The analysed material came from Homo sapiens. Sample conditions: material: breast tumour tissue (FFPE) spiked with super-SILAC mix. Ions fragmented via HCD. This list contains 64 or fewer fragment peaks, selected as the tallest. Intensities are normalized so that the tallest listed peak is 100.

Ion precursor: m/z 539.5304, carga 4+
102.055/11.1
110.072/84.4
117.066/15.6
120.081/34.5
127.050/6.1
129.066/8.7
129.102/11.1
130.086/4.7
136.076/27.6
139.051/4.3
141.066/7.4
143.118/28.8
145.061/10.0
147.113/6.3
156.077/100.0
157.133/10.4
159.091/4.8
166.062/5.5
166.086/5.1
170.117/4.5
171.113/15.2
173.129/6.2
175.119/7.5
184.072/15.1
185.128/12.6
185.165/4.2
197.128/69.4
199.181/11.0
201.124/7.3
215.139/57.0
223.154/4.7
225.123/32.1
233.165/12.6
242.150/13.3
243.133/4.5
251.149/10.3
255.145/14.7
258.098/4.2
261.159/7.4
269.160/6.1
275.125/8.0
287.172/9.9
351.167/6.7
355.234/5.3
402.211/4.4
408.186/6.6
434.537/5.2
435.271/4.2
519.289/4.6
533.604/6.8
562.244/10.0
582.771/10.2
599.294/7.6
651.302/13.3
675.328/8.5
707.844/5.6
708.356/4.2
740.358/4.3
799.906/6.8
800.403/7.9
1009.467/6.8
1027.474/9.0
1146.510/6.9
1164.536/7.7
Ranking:
1. ELGSGLALIHHNTHLC(+57.02)FVH: 0.99
PTMs: carbamidomethylation on C16; Formula: C96H147N29O26S; Calculated mass: 2154.0793 Da; Error: +6.1 ppm; Intensity explained: 67%; Bonds covered: 11 of 18; Precursor neutral mass: 2154.092 Da; Stretches of unproven order: E1-L2, G3-L6, A7-L8, N12-H14
Interpreted peaks: 156.077 y(1), 110.072 immonium H, 215.139 a(2), 120.081 immonium F, 225.123 b(2)-H2O, 143.118 int. LG-CO, 117.066 int. GS-CO, 171.113 int. LG, 255.145 y(2), 242.150 int. GLA, 651.302 y(10)++, 185.128 int. LA, 102.055 a(1), 157.133 int. LA-CO, 251.149 int. IH, 582.771 y(9)++, 562.244 y(4), 145.061 int. GS, 1027.474 y(8), 675.328 y(5), 275.125 int. HH, 800.403 y(13)++ iso1, 1164.536 y(9), 533.604 y(13)+++, 799.906 y(13)++, 1009.467 y(8)-H2O, 127.050 int. GS-H2O, 707.844 y(11)++, 355.234 int. GLAL, 434.537 y(10)+++, 223.154 int. IH-CO, 243.133 b(2), 402.211 y(3), 435.271 int. ALIH